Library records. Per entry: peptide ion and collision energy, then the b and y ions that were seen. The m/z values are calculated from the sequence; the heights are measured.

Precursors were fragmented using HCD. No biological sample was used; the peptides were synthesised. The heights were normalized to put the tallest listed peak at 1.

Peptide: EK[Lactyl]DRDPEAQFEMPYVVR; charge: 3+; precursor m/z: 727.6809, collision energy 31
1417.623 | 0.020 b11+
1288.580 | 0.014 b10+
1239.619 | 0.035 y10+
1168.582 | 0.067 y9+
1141.512 | 0.166 b9+
1040.523 | 0.458 y8+
1026.496 | 0.012 y16++
1013.453 | 0.248 b8+
942.416 | 0.150 b7+
926.438 | 0.067 y15++
893.455 | 0.486 y7+
868.925 | 0.016 y14++
823.362 | 0.009 b13++
813.374 | 0.032 b6+
764.412 | 0.411 y6+
733.361 | 0.001 y12++
716.321 | 0.190 b5+
644.794 | 0.101 b10++
633.372 | 1.000 y5+
584.795 | 0.007 y9++
571.260 | 0.220 b9++
536.319 | 0.085 y4+
507.230 | 0.112 b8++
471.712 | 0.110 b7++
447.231 | 0.002 y7++
445.193 | 0.017 b3+
407.190 | 0.030 b6++
382.710 | 0.081 y6++
373.256 | 0.050 y3+
358.664 | 0.034 b5++
330.166 | 0.066 b2+
317.190 | 0.177 y5++
274.187 | 0.047 y2+
223.100 | 0.004 b3++
175.119 | 0.201 y1+

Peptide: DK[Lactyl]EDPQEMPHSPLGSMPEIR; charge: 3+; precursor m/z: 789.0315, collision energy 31
1580.756 | 0.017 y14+
1451.713 | 0.021 y13+
1320.673 | 0.326 y12+
1223.620 | 0.082 y11+
1086.561 | 0.252 y10+
1045.414 | 0.012 b8+
1025.472 | 0.158 y18++
999.529 | 0.554 y9+
960.951 | 0.176 y17++
914.374 | 0.014 b7+
903.437 | 0.994 y16++
902.476 | 0.021 y8+
854.911 | 0.022 y15++
790.882 | 0.053 y14++
785.331 | 0.017 b6+
732.371 | 0.179 y6+
726.360 | 0.185 y13++
660.840 | 0.217 y12++
657.273 | 0.051 b5+
645.339 | 0.097 y5+
640.267 | 0.015 b10++
612.314 | 0.068 y11++
560.220 | 0.195 b4+
543.784 | 0.025 y10++
514.298 | 0.216 y4+
500.268 | 0.139 y9++
445.193 | 0.400 b3+
417.246 | 0.006 y3+
329.140 | 0.038 b5++
316.150 | 1.000 b2+
288.203 | 0.330 y2+
257.653 | 0.006 y4++
209.126 | 0.023 y3++
175.119 | 0.517 y1+

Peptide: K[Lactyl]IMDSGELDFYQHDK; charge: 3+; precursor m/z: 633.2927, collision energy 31
1453.623 | 0.323 y12+
1338.596 | 0.075 y11+
1194.543 | 0.066 y9+
1065.500 | 0.275 y8+
952.416 | 1.000 y7+
876.383 | 0.107 b14++
837.389 | 0.507 y6+
833.371 | 0.642 b7+
792.835 | 0.225 y13++
750.340 | 0.061 b12++
727.315 | 0.302 y12++
704.328 | 0.121 b6+
690.321 | 0.369 y5+
686.310 | 0.018 b11++
669.802 | 0.285 y11++
626.286 | 0.047 y10++
597.775 | 0.155 y9++
560.275 | 0.176 b4+
531.245 | 0.262 b9++
527.257 | 0.382 y4+
476.712 | 0.046 y7++
445.248 | 0.514 b3+
419.198 | 0.586 y6++
399.199 | 0.989 y3+
324.157 | 0.024 b5++
314.207 | 0.577 b2+
262.140 | 0.387 y2+
200.103 | 0.034 y3++
147.113 | 0.934 y1+

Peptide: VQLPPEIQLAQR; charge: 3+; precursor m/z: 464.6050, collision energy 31
954.537 | 0.049 y8+
905.509 | 0.003 b8+
857.484 | 0.005 y7+
777.451 | 0.018 b7+
728.441 | 0.038 y6+
664.366 | 0.143 b6+
615.357 | 0.196 y5+
526.298 | 0.133 y9++
477.772 | 0.032 y8++
374.215 | 0.132 y3+
341.218 | 0.065 b3+
303.178 | 0.036 y2+
228.134 | 0.176 b2+
187.611 | 0.013 y3++
175.119 | 1.000 y1+

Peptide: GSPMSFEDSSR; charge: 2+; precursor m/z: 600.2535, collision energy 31
1055.446 | 0.130 y9+
958.393 | 0.406 y8+
827.353 | 1.000 y7+
740.321 | 0.262 y6+
593.253 | 0.141 y5+
571.743 | 0.010 y10++
528.227 | 0.602 y9++
479.700 | 0.008 y8++
464.210 | 0.115 y4+
460.186 | 0.015 b5+
373.154 | 0.062 b4+
370.664 | 0.003 y6++
349.183 | 0.198 y3+
262.151 | 0.029 y2+
242.114 | 0.093 b3+
175.119 | 0.229 y1+
145.061 | 0.196 b2+

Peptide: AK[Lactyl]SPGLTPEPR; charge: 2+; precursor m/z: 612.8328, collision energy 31
1050.547 | 0.001 b10+
953.505 | 0.735 y9+
953.494 | 0.735 b9+
866.473 | 1.000 y8+
824.451 | 0.001 b8+
769.420 | 0.133 y7+
727.398 | 0.002 b7+
712.399 | 0.083 y6+
626.351 | 0.020 b6+
599.315 | 0.204 y5+
513.267 | 0.013 b5+
498.267 | 0.271 y4+
477.256 | 0.087 y9++
477.251 | 0.087 b9++
456.245 | 0.032 b4+
433.740 | 0.164 y8++
401.214 | 0.024 y3+
359.193 | 0.488 b3+
300.161 | 0.009 y5++
272.160 | 0.894 b2+
175.119 | 0.099 y1+

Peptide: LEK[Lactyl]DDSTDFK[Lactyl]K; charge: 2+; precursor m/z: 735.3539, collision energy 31
1356.617 | 0.122 y10+
1227.574 | 0.757 y9+
1123.479 | 0.060 b9+
1027.458 | 1.000 y8+
976.411 | 0.027 b8+
912.431 | 0.498 y7+
797.404 | 0.349 y6+
760.336 | 0.002 b6+
710.372 | 0.204 y5+
678.812 | 0.040 y10++
673.304 | 0.054 b5+
614.291 | 0.370 y9++
609.324 | 0.236 y4+
558.277 | 0.093 b4+
494.297 | 0.331 y3+
443.250 | 0.353 b3+
347.229 | 0.636 y2+
243.134 | 0.545 b2+
147.113 | 0.453 y1+

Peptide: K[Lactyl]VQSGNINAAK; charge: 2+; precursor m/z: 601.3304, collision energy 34
902.469 | 0.972 y9+
774.410 | 1.000 y8+
687.378 | 0.368 y7+
528.278 | 0.349 b10++
428.250 | 0.372 b3+
403.230 | 0.596 y4+
300.192 | 0.826 b2+
289.187 | 0.326 y3+
218.150 | 0.552 y2+
147.113 | 0.754 y1+

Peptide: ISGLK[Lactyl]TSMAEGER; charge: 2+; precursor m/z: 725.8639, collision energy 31
1337.637 | 0.057 y12+
1250.604 | 0.170 y11+
1193.583 | 0.055 y10+
1080.499 | 0.585 y9+
890.465 | 0.012 b8+
880.383 | 1.000 y8+
779.335 | 0.460 y7+
759.425 | 0.037 b7+
692.303 | 0.178 y6+
672.393 | 0.012 b6+
669.322 | 0.166 y12++
625.806 | 0.012 y11++
597.295 | 0.022 y10++
571.345 | 0.045 b5+
561.263 | 0.169 y5+
540.753 | 0.237 y9++
490.226 | 0.088 y4+
371.229 | 0.251 b4+
361.183 | 0.184 y3+
258.145 | 0.242 b3+
201.123 | 0.126 b2+
175.119 | 0.418 y1+

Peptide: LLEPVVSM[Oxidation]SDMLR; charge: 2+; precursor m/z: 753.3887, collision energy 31
1392.686 | 0.040 y12+
1279.602 | 0.208 y11+
1150.559 | 0.555 y10+
1053.507 | 0.109 y9+
954.438 | 0.667 y8+
855.370 | 0.596 y7+
768.338 | 0.304 y6+
640.305 | 0.042 y11++
621.302 | 0.343 y5+
575.783 | 0.668 y10++
552.339 | 0.080 b5+
534.270 | 0.086 y4+
527.257 | 0.054 y9++
477.723 | 0.015 y8++
356.218 | 0.165 b3+
288.203 | 0.119 y2+
227.175 | 0.775 b2+
175.119 | 1.000 y1+

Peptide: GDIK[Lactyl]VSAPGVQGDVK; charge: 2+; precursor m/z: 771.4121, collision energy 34
1256.684 | 0.049 y12+
1056.568 | 0.393 y11+
957.500 | 0.671 y10+
870.468 | 0.201 y9+
799.431 | 1.000 y8+
743.393 | 0.016 b7+
702.378 | 0.053 y7+
645.357 | 0.040 y6+
585.324 | 0.030 b5+
546.288 | 0.111 y5+
486.256 | 0.173 b4+
418.230 | 0.098 y4+
400.219 | 0.037 y8++
361.208 | 0.017 y3+
286.140 | 0.124 b3+
246.181 | 0.098 y2+
173.056 | 0.014 b2+
147.113 | 0.090 y1+